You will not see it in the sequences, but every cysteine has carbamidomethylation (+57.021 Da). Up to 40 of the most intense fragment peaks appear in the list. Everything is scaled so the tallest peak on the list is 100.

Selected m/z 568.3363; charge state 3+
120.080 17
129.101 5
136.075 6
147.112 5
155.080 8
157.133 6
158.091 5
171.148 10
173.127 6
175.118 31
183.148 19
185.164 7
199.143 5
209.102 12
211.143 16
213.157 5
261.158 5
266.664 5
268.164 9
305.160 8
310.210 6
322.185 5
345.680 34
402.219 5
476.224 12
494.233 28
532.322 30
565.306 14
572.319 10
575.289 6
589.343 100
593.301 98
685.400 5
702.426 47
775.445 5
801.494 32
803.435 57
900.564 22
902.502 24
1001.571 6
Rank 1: HAGIDVPIVVLGPLFR [99%]
Chemical formula: C81H131N21O19 | Theoretical neutral mass: 1701.9930 Da | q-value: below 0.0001 | Protein: Alanine racemase (alr, A0A0K2GBC5) | Residues: 77-92 | Organism: Nitrospira moscoviensis
Ions assigned:
589.343,y5+
593.301,b6+
803.435,b8+
702.426,y6+
345.680,b7++
801.494,y7+
175.118,y1+
532.322,y4+
494.233,b5+
902.502,b9+
900.564,y8+
183.148,internal PI-CO
120.080,immonium F
211.143,internal PI
565.306,a6+
209.102,b2+
476.224,b5-H2O+
572.319,y5-NH3+
171.148,internal VV-CO
268.164,internal LGP
305.160,y2-NH3+
155.080,internal GP
185.164,internal IV-CO
310.210,internal VPI
1001.571,b10+
575.289,b6-H2O+
266.664,y4++
261.158,internal LF
158.091,y1-NH3+
322.185,y2+
199.143,internal VV
402.219,b8++
685.400,y6-NH3+
213.157,internal IV
775.445,a8+

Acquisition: Species: Nitrospira moscoviensis. Sample conditions: run type: fraction series; strain: M-1; genome: NZ_CP011801.1; material: cells; medium: NOB mineral salts medium with nitrite; setting: membrane bioreactor, steady state; extract: soluble protein fraction, high pH reversed-phase fractionated; fraction: high pH fraction 8. The protein sample was treated with trypsin for digestion. Mass spectrometer: Q Exactive.